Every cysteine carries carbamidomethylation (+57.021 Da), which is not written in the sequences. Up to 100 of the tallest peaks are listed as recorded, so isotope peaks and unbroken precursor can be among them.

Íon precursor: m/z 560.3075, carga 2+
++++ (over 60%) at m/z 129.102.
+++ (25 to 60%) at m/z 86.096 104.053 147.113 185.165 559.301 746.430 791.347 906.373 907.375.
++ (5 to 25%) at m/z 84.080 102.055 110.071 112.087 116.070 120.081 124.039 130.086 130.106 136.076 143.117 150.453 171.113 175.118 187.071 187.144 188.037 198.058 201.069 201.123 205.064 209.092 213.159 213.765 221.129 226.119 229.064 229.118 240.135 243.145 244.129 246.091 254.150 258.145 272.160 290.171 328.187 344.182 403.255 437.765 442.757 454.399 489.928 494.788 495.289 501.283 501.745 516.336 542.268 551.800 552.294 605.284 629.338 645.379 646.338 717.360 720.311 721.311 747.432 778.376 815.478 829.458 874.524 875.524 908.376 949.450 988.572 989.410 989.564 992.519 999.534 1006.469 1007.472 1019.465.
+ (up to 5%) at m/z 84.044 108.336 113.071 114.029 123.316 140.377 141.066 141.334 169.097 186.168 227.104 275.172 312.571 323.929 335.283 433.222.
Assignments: 147.113 is y1; 290.171 is y2; 403.255 is y3; 516.336 is y4; 645.379 is y5; 746.430 is y6; 874.524 is y7; 437.765 is y7(2+); 988.572 is y8; 494.788 is y8(2+); 246.091 is b2; 717.360 is b6; 129.102 is y1-18; 130.086 is y1-17; 272.160 is y2-18; 229.064 is b2-17; 229.118 is b4-18(2+); 344.182 is internal TEL; 84.044 is imm. E-18; 84.080 is imm. K-17; 86.096 is imm. L/I; 102.055 is imm. E; 104.053 is imm. M; 130.106 is y1-18 isotope; 495.289 is y8(2+) isotope; 747.432 is y6 isotope; 875.524 is y7 isotope
Assignment: MNKTELIE(+14.02)K [0.90]
Molecular formula: C48H86N12O16S
Monoisotopic mass: 1118.6005 Da
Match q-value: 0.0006
Measured neutral mass: 1118.600 Da
Order taken from the database: none

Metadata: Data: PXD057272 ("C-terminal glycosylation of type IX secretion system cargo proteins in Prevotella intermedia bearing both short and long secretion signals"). Material from Prevotella intermedia ATCC 25611 = DSM 20706 was analysed. Sample details: strain: ATCC 25611; medium: brain-heart infusion and tryptic soy broth with hemin, vitamin K and cysteine; time: 24 h growth. Proteins were proteolysed with trypsin. Spectrometer: Orbitrap Fusion Lumos.